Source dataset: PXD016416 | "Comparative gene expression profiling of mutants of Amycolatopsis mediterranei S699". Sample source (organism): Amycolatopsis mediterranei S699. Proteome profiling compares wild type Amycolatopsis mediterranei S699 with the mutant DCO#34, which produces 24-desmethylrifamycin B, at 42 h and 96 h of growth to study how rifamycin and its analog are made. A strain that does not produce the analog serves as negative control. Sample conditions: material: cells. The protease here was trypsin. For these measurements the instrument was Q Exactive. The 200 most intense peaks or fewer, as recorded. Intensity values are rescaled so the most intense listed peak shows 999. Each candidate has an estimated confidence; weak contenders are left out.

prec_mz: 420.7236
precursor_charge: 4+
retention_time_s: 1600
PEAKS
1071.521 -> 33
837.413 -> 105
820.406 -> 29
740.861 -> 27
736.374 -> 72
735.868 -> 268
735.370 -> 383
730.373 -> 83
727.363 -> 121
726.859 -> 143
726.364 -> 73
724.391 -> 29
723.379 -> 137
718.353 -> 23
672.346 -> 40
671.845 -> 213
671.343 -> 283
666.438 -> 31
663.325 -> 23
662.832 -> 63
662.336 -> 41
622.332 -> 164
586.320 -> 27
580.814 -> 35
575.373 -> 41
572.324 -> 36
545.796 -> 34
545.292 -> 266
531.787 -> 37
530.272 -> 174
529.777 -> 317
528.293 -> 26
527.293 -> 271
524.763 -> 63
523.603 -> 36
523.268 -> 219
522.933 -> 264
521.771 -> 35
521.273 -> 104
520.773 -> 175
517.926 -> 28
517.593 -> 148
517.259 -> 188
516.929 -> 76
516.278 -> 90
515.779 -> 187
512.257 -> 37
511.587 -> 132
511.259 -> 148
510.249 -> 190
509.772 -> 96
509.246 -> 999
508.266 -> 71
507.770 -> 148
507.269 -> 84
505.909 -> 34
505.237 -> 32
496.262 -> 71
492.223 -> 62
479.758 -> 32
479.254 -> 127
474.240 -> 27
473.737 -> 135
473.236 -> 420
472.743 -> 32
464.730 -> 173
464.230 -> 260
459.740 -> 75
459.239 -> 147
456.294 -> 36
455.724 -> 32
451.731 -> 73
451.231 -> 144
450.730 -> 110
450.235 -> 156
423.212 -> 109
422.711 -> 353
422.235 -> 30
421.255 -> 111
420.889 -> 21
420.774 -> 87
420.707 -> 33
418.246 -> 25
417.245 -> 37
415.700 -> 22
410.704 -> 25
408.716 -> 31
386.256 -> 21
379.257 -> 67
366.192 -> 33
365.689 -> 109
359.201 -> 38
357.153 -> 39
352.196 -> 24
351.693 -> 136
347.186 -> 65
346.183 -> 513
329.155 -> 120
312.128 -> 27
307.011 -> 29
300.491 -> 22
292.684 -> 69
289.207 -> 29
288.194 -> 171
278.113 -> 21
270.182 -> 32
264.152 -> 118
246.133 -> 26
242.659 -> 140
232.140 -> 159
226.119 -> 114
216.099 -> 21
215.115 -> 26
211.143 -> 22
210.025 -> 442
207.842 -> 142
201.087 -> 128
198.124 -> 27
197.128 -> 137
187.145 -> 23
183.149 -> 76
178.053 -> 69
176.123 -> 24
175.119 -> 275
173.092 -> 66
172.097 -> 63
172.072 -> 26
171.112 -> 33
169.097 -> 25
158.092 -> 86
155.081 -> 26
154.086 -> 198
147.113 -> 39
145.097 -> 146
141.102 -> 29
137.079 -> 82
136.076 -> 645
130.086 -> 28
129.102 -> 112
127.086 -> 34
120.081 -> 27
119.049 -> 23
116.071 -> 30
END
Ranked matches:
1) IPQNRPHNTLYNGR, probability 99%
Explained intensity: 47%
Precursor neutral mass: 1678.865 Da
Order taken from the database: N4-R5, P6-H7
Assignments: 136.076 is Imm-Y; 137.079 is Imm-Y 13C; 158.092 is y1-NH3; 172.072 is NG internal; 175.119 is y1; 176.123 is y1 13C; 183.149 is a2; 198.124 is PQ-CO internal; 211.143 is b2; 215.115 is y2-NH3; 216.099 is NT internal; 226.119 is PQ internal; 232.140 is y2; 278.113 is YN internal; 329.155 is y3-NH3; 346.183 is y3; 347.186 is y3 13C; 410.704 is y7-NH3++; 479.254 is b8++; 479.758 is b8++ 13C; 492.223 is y4-NH3; 496.262 is PQNR internal; 509.246 is y4; 510.249 is y4 13C; 520.773 is b9-H2O++; 521.273 is b9-H2O++ 13C; 521.771 is b9-H2O++ 13C2; 522.933 is y13+++; 523.268 is y13+++ 13C; 523.603 is y13+++ 13C2; 529.777 is b9++; 586.320 is b10++; 622.332 is y5; 662.336 is y11-H2O++; 662.832 is y11-NH3++; 671.343 is y11++; 671.845 is y11++ 13C; 672.346 is y11++ 13C2; 723.379 is y6; 726.364 is y12-H2O++; 726.859 is y12-NH3++; 727.363 is y12-NH3++ 13C; 730.373 is PQNRPH internal; 735.370 is y12++; 735.868 is y12++ 13C; 736.374 is y12++ 13C2; 837.413 is y7; 1071.521 is y9